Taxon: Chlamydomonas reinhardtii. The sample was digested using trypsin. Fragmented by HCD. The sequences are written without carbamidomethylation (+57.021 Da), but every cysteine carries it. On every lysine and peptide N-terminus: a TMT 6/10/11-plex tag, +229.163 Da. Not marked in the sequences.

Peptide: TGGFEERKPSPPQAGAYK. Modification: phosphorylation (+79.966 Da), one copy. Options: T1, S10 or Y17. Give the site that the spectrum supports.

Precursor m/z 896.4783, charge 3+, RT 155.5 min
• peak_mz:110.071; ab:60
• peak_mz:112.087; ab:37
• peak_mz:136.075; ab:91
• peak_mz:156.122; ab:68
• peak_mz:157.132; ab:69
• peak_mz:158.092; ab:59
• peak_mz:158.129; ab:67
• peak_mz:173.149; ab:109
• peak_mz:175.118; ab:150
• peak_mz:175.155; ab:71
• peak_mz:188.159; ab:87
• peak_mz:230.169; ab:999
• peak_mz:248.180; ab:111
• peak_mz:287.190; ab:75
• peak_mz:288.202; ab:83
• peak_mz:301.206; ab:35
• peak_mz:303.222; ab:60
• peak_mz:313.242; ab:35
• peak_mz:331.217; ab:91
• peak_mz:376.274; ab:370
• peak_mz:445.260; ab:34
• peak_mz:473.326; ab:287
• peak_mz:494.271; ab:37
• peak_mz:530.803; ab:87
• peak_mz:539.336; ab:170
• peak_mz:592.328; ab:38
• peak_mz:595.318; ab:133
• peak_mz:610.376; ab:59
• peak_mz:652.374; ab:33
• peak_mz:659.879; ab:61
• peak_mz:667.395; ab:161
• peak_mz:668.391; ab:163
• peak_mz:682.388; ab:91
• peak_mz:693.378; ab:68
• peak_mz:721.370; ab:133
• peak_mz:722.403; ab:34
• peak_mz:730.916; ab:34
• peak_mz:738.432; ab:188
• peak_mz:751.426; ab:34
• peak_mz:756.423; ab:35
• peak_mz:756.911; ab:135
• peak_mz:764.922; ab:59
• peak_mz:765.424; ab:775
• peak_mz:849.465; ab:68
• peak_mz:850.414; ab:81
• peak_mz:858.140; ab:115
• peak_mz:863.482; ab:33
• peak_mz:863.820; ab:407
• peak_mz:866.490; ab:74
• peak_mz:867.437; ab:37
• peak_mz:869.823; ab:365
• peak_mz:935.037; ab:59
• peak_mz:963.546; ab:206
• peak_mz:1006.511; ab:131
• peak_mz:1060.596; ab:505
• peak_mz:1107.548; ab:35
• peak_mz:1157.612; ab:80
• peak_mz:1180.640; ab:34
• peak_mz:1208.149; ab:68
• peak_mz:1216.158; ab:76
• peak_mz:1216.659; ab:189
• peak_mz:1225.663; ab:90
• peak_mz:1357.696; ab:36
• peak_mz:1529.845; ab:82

Answer: S10 (TGGFEERKPS(ph)PPQAGAYK). The ion evidence from y5 at 738.432, y7 at 963.546 and y8 at 1060.596 matches a modified S10 and not a modification on Y17. The modification must be on S10, not on T1, to fit b8++ at 682.388, b5 at 721.370 and b7 at 1006.511.

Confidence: 0.99
Interpreted peaks:
  112.087 immonium R-NH3
  136.075 immonium Y
  230.169 whole tag
  303.222 a1
  331.217 b1
  376.274 y1
  445.260 b3
  530.803 y8++
  539.336 y2
  592.328 b4
  610.376 y3
  667.395 y4
  682.388 b8++
  693.378 a5
  721.370 b5
  722.403 b9-NH3++
  730.916 b9++
  738.432 y5
  765.424 b10-H3PO4++
  849.465 y6-NH3
  850.414 b6
  863.820 precursor-H3PO4+++
  866.490 y6
  935.037 y13-H3PO4++
  963.546 y7
  1006.511 b7
  1060.596 y8
  1529.845 b10-H3PO4